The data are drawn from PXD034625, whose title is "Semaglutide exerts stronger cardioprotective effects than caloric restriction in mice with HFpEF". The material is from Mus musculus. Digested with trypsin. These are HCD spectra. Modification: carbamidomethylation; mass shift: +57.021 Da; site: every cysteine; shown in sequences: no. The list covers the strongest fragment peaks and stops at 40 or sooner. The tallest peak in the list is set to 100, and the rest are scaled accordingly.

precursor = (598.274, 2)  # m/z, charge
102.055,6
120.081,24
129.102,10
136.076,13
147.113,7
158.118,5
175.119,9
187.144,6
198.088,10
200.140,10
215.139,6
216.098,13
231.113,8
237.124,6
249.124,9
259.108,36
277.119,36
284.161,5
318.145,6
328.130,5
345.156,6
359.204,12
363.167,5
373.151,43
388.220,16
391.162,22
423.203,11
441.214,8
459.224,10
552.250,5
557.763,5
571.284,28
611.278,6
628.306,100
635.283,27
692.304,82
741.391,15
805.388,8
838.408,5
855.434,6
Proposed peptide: (fo)-FTNIGPDTM(ox)R
Match confidence: 0.80
Also possible: FT(fo)NIGPDTM(ox)R 0.10
Localization is not certain.
Precursor neutral mass: 1194.533 Da
Peak labels, taking the likeliest candidate: 175.119: y1; 423.203: y3; 635.283: y5; 318.145: y5²⁺; 692.304: y6; 805.388: y7; 277.119: b2; 391.162: b3; 359.204: y3-CH4SO; 571.284: y5-CH4SO; 628.306: y6-CH4SO; 741.391: y7-CH4SO; 855.434: y8-CH4SO; 259.108: b2-H2O; 373.151: b3-H2O; 249.124: a2; 363.167: a3; 198.088: internal TN-H2O; 216.098: internal TN; 120.081: imm F